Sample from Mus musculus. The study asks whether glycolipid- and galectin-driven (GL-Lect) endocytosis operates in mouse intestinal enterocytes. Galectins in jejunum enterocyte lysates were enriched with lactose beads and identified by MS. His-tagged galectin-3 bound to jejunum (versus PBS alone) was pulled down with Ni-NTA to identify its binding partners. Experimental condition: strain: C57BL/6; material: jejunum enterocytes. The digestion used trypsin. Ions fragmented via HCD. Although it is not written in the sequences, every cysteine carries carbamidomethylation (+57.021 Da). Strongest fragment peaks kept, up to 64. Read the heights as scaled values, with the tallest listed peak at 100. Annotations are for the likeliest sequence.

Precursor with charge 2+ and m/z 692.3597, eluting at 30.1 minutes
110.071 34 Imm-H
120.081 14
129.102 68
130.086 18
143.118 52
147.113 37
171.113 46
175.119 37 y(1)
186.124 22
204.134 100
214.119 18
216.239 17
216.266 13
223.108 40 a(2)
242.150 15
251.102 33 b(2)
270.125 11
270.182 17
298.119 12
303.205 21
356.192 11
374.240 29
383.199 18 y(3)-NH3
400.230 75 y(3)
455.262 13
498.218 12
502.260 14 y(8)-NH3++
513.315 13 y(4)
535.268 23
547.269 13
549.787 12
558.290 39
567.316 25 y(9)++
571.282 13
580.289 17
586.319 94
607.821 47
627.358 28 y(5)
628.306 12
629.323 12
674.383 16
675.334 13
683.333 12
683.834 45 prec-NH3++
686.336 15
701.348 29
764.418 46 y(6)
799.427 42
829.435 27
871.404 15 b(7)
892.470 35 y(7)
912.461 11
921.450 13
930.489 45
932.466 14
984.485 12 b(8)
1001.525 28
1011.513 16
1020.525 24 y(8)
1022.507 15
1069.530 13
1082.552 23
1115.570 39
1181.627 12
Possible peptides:
  SYLQQHNIPQR | 0.99
Modifications: none | Chemical formula: C60H94N20O18 | Theoretical neutral mass: 1382.7055 Da | Precursor error: -0.5 ppm | Intensity explained: 29% | Backbone bonds with an ion: 8 of 10 | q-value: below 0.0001 | Protein: Hepatocyte nuclear factor 1-alpha (Hnf1a, P22361) | Residues: 121-131 | Observed mass: 1382.705 Da | Residues whose order the peaks leave open: S1-Y2, P9-Q10
Probably mixed in: GIVNATKDPDAVGK/2 at m/z 692.88, with y(1) 147.113, b(2) 171.113, y(2) 204.134, b(3) 270.182, y(3) 303.205, y(4) 374.240, b(5) 455.262, y(6) 586.319, y(7) 701.348, b(8) 799.427, y(8) 829.435, y(9) 930.489, y(10) 1001.525, b(10) 1011.513, b(11) 1082.552, y(11) 1115.570